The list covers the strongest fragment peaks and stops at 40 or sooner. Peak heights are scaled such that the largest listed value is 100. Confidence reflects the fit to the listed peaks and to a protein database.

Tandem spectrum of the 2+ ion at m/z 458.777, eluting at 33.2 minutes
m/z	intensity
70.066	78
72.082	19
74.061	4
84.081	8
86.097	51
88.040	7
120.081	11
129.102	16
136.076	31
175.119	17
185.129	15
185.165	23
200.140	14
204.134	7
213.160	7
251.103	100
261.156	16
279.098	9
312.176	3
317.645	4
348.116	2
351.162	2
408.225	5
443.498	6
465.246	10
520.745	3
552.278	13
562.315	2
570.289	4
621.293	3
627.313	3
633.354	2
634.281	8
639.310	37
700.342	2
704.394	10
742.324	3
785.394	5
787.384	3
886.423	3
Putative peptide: VIAALSNTK [0.90]
Elemental formula: C40H73N11O13 | Calculated mass: 915.5389 Da | Share of listed intensity explained: 25% | Bond coverage: 3 of 8 | Protein match: Bromodomain adjacent to zinc finger domain protein 2B (Baz2b, A2AUY4) | Organism: Mus musculus | Neutral mass: 915.539 Da | Order taken from the database: V1-I2, L5-K9
Fragment ions: immonium V = 72.082, immonium T = 74.061, immonium K-NH3 = 84.081, immonium L/I = 86.097, y1-H2O+ = 129.102, a2+ = 185.165, b2+ = 213.160, y5+ = 562.315, y6+ = 633.354, y7+ = 704.394

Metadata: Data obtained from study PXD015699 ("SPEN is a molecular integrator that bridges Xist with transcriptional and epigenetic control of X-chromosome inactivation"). The sample under study is from Mus musculus. Recorded for this sample: material: nuclear extract; extract: GFP-trap immunoprecipitate. Digestion protease: trypsin. The instrument was Q Exactive HF-X, and the fragmentation method was HCD.